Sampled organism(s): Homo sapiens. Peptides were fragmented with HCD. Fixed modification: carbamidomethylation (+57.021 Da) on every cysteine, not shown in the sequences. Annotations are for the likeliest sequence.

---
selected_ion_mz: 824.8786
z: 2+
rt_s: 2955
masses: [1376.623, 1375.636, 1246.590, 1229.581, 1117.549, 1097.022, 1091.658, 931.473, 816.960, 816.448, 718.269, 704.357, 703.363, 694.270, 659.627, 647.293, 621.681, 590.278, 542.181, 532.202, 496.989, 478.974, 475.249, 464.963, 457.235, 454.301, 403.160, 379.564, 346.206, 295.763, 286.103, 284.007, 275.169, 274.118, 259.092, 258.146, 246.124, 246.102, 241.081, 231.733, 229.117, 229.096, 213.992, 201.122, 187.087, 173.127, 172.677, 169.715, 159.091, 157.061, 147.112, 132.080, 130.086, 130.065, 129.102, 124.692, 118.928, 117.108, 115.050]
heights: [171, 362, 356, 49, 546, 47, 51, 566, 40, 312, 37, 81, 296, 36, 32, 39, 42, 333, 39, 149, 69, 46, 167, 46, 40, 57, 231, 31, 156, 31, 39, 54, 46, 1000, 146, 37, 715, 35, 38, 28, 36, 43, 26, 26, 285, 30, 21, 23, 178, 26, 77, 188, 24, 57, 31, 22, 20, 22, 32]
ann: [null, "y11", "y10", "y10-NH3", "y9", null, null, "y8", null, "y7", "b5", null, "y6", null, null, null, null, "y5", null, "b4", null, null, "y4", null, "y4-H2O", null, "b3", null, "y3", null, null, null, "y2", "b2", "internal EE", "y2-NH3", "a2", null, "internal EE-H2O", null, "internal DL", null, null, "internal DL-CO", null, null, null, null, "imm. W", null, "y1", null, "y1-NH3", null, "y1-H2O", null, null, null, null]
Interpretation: SWEEWDLLDEAQK, very strong
Mods: none; Calculated mass: 1647.7417 Da; Precursor mass error: +0.6 ppm; Bond coverage: 11 of 12; Neutral mass: 1647.743 Da; Residues the ladder does not order: S1-W2